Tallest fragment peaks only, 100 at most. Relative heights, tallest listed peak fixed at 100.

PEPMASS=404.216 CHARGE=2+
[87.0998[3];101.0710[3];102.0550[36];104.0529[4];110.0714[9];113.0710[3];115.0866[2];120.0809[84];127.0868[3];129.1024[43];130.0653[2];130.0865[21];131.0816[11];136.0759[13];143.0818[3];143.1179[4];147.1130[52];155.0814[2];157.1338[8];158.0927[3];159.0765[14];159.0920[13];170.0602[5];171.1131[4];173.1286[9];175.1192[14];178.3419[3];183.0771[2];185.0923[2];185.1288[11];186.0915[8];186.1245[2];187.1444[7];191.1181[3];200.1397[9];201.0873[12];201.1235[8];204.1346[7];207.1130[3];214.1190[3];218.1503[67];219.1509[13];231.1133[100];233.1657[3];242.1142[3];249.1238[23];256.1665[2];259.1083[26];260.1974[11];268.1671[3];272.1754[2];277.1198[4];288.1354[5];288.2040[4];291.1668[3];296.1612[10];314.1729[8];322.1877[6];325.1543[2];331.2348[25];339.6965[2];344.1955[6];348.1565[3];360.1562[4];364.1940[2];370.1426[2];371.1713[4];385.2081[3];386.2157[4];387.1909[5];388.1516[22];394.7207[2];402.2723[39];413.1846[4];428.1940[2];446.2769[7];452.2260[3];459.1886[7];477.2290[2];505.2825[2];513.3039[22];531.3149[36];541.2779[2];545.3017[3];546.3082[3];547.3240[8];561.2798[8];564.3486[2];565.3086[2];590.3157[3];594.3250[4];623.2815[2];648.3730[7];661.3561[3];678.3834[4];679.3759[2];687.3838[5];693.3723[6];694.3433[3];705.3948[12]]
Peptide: EFEALAK
Match confidence: almost certain
PTMs: none
Calculated monoisotopic mass: 806.4174 Da
Share of listed intensity explained: 57%
Bond coverage: 6 of 6
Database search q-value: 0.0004
Observed mass: 806.417 Da
Annotated peaks:
mz,ion
102.06,a1
120.08,immonium F
129.10,y1-18
130.09,y1-17
147.11,y1
157.13,int(AL-28)
183.08,int(EA-18)
185.13,int(AL)
200.14,y2-18
201.09,int(EA)
201.12,y2-17
218.15,y2
249.12,a2
256.17,int(ALA)
259.11,b2-18
277.12,b2
296.16,int(EAL-18)
314.17,int(EAL)
331.23,y3
339.70,y6^2+
348.16,int(FEA)
385.21,int(EALA)
388.15,b3-18
402.27,y4
459.19,b4-18
513.30,y5-18
531.31,y5
661.36,y6-17
678.38,y6
Likely interfering peptide: TGTTWLK (2+, m/z 403.72): b2 159.08, y2 260.20, y3 446.28, y4 547.32, y5 648.37, y6 705.39

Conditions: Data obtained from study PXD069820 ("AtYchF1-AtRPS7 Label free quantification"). Source organism: Arabidopsis thaliana. Experimental condition: material: whole seedlings; time: 11 days old. The digestion used trypsin. MS/MS on Orbitrap Fusion Lumos, fragmentation by HCD.